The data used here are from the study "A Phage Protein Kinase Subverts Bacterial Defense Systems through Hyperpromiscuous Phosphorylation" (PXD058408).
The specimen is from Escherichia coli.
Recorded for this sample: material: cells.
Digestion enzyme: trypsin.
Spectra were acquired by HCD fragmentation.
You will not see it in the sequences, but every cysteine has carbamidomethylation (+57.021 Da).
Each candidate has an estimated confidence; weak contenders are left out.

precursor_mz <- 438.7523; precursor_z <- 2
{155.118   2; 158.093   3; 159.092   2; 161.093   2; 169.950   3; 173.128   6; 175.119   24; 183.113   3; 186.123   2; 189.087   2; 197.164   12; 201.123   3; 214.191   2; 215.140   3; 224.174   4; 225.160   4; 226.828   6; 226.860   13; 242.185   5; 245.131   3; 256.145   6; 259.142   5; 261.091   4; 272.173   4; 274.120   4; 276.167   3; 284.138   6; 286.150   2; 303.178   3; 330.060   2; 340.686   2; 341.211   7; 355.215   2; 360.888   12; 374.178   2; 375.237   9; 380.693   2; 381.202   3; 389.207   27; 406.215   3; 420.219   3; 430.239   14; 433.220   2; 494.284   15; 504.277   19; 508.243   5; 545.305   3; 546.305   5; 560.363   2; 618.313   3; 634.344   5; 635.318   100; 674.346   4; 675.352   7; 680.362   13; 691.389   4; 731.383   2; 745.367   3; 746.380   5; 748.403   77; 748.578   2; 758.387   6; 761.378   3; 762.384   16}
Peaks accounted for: 158.093 [y1-NH3], 173.128 [internal VT-CO], 175.119 [y1], 183.113 [internal VT-H2O], 201.123 [internal VT], 214.191 [a2], 224.174 [b2-H2O], 225.160 [b2-NH3], 242.185 [b2], 245.131 [internal LM], 259.142 [y2-NH3], 261.091 [internal ME], 276.167 [y2], 355.215 [b3-H2O], 374.178 [internal LME], 375.237 [y3], 430.239 [prec-NH3²⁺], 504.277 [y4], 635.318 [y5], 731.383 [y6-NH3], 748.403 [y6]
Best candidate: KLMEVTR 0.99
Monoisotopic mass: 875.4899 Da
Error: +0.2 ppm
Matched intensity: 56%
Cleavages seen: 6 of 6
From protein: Peptide chain release factor 3 (prfC, P0A7I6)
Protein's organism: Escherichia coli
Neutral mass: 875.490 Da